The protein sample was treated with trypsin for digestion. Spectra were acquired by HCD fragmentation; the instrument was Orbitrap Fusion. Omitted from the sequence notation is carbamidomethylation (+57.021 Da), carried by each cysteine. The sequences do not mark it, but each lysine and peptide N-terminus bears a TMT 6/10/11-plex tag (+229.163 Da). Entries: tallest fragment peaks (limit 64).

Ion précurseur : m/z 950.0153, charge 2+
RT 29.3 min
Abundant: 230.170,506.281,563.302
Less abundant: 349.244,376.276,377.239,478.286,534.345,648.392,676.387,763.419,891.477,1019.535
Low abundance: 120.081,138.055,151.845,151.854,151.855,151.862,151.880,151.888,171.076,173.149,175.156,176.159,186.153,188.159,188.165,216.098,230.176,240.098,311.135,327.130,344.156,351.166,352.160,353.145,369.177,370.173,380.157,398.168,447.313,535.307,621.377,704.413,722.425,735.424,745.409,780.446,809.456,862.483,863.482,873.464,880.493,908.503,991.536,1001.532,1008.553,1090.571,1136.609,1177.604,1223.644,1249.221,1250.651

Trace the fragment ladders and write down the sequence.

Precursor (2+) at m/z 950.0153: neutral mass 1898.016 Da.

y ladder as read from the C-terminus, with water plus a proton (19.018) as the base:
y1 376.276: +357.258 = K(+229.16)
y2 447.313: +71.037 = A
y3 534.345: +87.032 = S
y4 621.377: +87.032 = S
y5 722.425: +101.048 = T
y6 809.456: +87.031 = S
y7 880.493: +71.037 = A
y8 1008.553: +128.060 = Q
y9 1136.609: +128.056 = Q
y10 1223.644: +87.035 = S
From the last y ion to the intact peptide (MH+): 675.38 = an unassigned stretch

b ions in order from the N-terminus, measured from a proton (1.007):
b1 377.239: +376.232 = F with the terminal +229.16
b2 506.281: +129.042 = E
b3 563.302: +57.021 = G
b4 676.387: +113.085 = L/I
b5 763.419: +87.032 = S
b6 891.477: +128.058 = Q
b7 1019.535: +128.058 = Q
b8 1090.571: +71.036 = A
b9 1177.604: +87.033 = S

Matched to FEGLSQQASTSSAK, 1898.015 Da calc. Note that the steps do not separate L from I.

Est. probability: 0.99
Peak assignments: tag ion (230.170), b3 (563.302), b2 (506.281), b4 (676.387), a4 (648.392), b1 (377.239), y1 (376.276), a1 (349.244), b5 (763.419), a2 (478.286), b6 (891.477), y3 (534.345), b7 (1019.535), y4 (621.377), y6 (809.456), y2 (447.313), y7 (880.493), y5 (722.425), a6 (863.482), b8 (1090.571), a7 (991.536), a5 (735.424), internal-SQ (216.098), b5-H2O (745.409), b6-H2O (873.464), a3 (535.307), y8 (1008.553), y10 (1223.644), b9 (1177.604), internal-SQQ (344.156), y9 (1136.609), imm F (120.081), b7-H2O (1001.532), y5-H2O (704.413), y7-H2O (862.483)